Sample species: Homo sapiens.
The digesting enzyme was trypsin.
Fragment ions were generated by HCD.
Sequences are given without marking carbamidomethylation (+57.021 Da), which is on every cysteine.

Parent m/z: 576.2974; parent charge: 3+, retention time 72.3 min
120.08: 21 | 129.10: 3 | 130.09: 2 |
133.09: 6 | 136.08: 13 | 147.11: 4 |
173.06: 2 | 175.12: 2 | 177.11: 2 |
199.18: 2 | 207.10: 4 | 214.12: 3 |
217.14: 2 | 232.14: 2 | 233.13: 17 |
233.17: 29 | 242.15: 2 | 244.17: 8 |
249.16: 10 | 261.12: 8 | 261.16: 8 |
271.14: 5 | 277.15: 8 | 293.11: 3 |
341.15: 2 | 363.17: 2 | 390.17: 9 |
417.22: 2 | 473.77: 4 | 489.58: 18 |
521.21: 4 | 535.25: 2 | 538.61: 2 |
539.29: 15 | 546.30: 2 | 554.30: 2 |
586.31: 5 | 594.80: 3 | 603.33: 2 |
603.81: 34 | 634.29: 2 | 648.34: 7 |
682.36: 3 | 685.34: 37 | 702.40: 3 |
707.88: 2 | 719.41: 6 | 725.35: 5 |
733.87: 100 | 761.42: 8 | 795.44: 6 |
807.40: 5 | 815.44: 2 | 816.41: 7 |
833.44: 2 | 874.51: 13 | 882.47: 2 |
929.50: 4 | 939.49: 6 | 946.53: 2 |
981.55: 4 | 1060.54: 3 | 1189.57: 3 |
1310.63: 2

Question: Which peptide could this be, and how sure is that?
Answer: IFPYEMLMVTNRGR
Conf.: almost certain, 99%

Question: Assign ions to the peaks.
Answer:
120.08,immonium F
136.08,immonium Y
175.12,y(1)
232.14,y(2)
233.13,PY-CO internal
233.17,a(2)
261.12,PY internal
261.16,b(2)
293.11,YE internal
390.17,PYE internal
417.22,y(7)++
473.77,y(8)++
489.58,y(12)+++
521.21,PYEM internal
539.29,y(9)++
586.31,y(5)-NH3
594.80,y(10)-H2O++
603.33,y(5)
603.81,y(10)++
634.29,PYEML internal
685.34,y(11)++
702.40,y(6)
725.35,y(12)-NH3++
733.87,y(12)++
807.40,y(13)++
815.44,y(7)-H2O
816.41,y(7)-NH3
833.44,y(7)
929.50,y(8)-NH3
946.53,y(8)
1060.54,y(9)-NH3
1189.57,y(10)-NH3